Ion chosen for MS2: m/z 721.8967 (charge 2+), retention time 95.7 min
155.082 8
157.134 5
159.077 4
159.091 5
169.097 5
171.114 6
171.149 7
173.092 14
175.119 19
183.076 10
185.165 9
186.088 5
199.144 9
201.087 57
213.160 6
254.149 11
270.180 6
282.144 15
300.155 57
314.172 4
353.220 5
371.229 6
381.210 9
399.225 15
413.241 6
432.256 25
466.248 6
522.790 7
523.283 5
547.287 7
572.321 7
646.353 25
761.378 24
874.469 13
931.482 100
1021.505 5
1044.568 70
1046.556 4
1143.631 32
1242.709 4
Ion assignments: 171.114 internal AV, 171.149 internal VV-CO, 173.092 a2, 175.119 y1, 183.076 b2-H2O, 185.165 internal VL-CO, 199.144 internal VV, 201.087 b2, 213.160 internal VL, 270.180 internal AVV, 282.144 b3-H2O, 300.155 b3, 371.229 a4, 381.210 b4-H2O, 399.225 b4, 432.256 y3, 466.248 y8++, 522.790 y9++, 547.287 y4, 572.321 y10++, 646.353 y5, 761.378 y6, 874.469 y7, 931.482 y8, 1044.568 y9, 1143.631 y10, 1242.709 y11
Match: EAVVLGIDVDKER [confident]
Modifications: none
Monoisotopic mass: 1441.7777 Da
Precursor mass error: +0.8 ppm
Explained intensity: 89%
Bond coverage: 10 of 12
From protein: 30S ribosomal protein S1 (rpsA, Q1LQG8)
Residues: 421-433
Taxon: Cupriavidus metallidurans
Precursor neutral mass: 1441.779 Da
Cleavage: one end was not made by the enzyme
Order taken from the database: E1-A2, K11-E12

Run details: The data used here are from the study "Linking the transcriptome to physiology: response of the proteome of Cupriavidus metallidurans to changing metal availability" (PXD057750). In terms of species, the sample is from Cupriavidus metallidurans CH34. Proteins were subjected to digestion with trypsin. Data were collected with HCD fragmentation on Orbitrap Exploris 480.